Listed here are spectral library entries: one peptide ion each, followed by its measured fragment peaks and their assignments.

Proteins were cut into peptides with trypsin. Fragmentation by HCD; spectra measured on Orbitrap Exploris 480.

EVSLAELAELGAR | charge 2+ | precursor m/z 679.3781
102.0558 5 a1+
103.2819 5
110.0724 5
120.0818 8
125.5180 3
127.3887 2
129.1028 16
136.0768 7
143.1187 3 int(LG-CO)
155.1198 3
157.1354 3 int(LA-CO)
158.0998 3
171.1152 3 int(LG)
173.1300 18
175.1201 10 y1+
183.1143 13
185.1310 2 int(LA)
185.1651 3
201.0879 9 int(AE)
201.1245 65 a2+
203.1221 5
211.1094 9 b2-H2O+
229.1198 21 b2+
230.1200 3
246.1572 3 y2+
270.1561 6
272.1623 7 int(SLA)
280.1325 7
282.1834 4
298.1417 27 b3-H2O+
303.1789 12 y3+
314.1736 9 int(LAE)
316.1539 17 b3+
318.1861 3
365.2229 8 y7++
383.2325 7
387.1906 3
393.2175 9
399.2265 4
401.2050 10 int(SLAE)
411.2266 20 b4-H2O+
416.2621 15 y4+
429.2304 4
465.2568 3 y9++
482.2640 7 b5-H2O+
512.2297 3
545.3071 25 y5+
561.3142 3
610.3162 3
611.3073 5 b6-H2O+
616.3450 50 y6+
631.3790 3
676.3450 4
729.4301 54 y7+
763.3665 3
840.4470 5
841.4772 3
858.4738 78 y8+
911.4780 4
929.5098 100 y9+
1042.5984 19 y10+
1129.6306 69 y11+
1129.9385 5
Conf.: 0.99

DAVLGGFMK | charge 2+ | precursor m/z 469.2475
120.0817 15 immonium F
124.1501 4
129.1034 10 y1-H2O+
130.0868 5 y1-NH3+
136.0777 4
147.1136 9 y1+
159.0773 35 a2+
185.1664 12
185.8408 4
187.0724 62 b2+
224.6819 4
258.1458 9 a3+
262.0895 4
262.1216 11 int(GGF)
278.1550 19 y2+
285.1356 7
285.6377 11
286.1415 38 b3+
288.4613 5
347.2129 9
375.2050 5 int(LGGF)
425.2220 5 y3+
482.2475 5 y4+
539.2669 72 y5+
558.2733 4
569.2548 4
570.2628 8
652.3541 100 y6+
736.3921 10
749.5768 5
751.4236 23 y7+
Conf.: 0.99

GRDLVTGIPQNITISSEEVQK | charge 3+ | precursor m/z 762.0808
115.0877 6
120.0820 6
129.1033 19 y1-H2O+
130.0872 4 y1-NH3+
136.0772 6
143.1191 4
147.1145 8 y1+
173.1297 5 int(VT-CO)
187.1456 6
200.1412 4
201.1245 4 int(VT)
226.1203 28 int(PQ)
258.1473 7 y2-NH3+
275.1741 6 y2+
340.1635 34 int(PQN)
374.2424 5 y3+
425.2534 7
453.2498 13 int(IPQN)
503.2820 5 y4+
536.2882 7
541.3125 8 b5+
554.2957 4 int(PQNIT)
576.3133 9 b11++
576.8176 10 b11++ iso1
577.3322 10
605.7484 8
632.3331 4 y5+
633.3574 9
641.2595 5
642.3599 4 b6+
668.3527 4
683.8807 4
696.0431 4
699.3843 28 b7+
701.3694 4
719.3680 14 y6+
719.8607 4
728.3713 8 y13-NH3++
728.8738 14
736.8865 13 y13++
737.3908 28
756.7402 7
784.4740 43 a8+
788.4302 4
799.3848 9
806.3939 41 y7+
812.4677 100 b8+
843.4276 9
880.9202 4
907.4799 6
919.4772 18 y8+
1020.5255 49 y9+
1037.5637 8 b10+
1038.5853 9
1043.5547 4
1133.6171 6 y10+
1134.6133 9 b11-NH3+
1151.6229 8 b11+
1152.6101 11
1153.6292 5
1210.4915 6
1247.6589 9 y11+
1248.6718 13 y11+ iso1
1473.7830 8
Conf.: 0.99

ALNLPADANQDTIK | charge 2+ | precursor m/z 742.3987
119.1749 3
119.2860 1
129.1031 4 y1-H2O+
130.0875 1 y1-NH3+
141.1035 2 int(PA-CO)
147.1142 2 y1+
157.1343 10 a2+
169.0990 1 int(PA)
183.1143 1
185.1295 16 b2+
186.1263 1
200.1405 11 int(LN-CO)
201.1232 1
228.1354 6 int(LN)
253.1930 2
254.1522 2
256.1314 1
271.1773 1 a3+
284.1273 1 int(PAD)
299.1729 62 b3+
328.2363 1
355.1660 1 int(PADA)
356.2316 1
367.2352 2
369.2164 2
379.2002 1
384.2626 8 a4+
396.2298 1
412.2573 7 b4+
455.2990 1
469.2081 1 int(PADAN)
476.2754 2 y4+
536.7698 22 y10++
593.3114 3 y11++
597.2701 1 int(PADANQ)
604.3358 2 y5+
699.4401 1
712.2895 5
718.3764 5 y6+
789.4163 8 y7+
795.3248 3
813.3395 2
904.4413 8 y8+
905.4600 2
908.4159 2
915.5286 3
926.4274 3
975.4824 9 y9+
1028.5913 2
1054.5195 4 y10-H2O+
1055.5160 4 y10-NH3+
1072.5328 100 y10+
1073.8374 1
1127.6738 3
1185.6168 6 y11+
1186.5942 2
1299.6616 2 y12+
Conf.: 0.99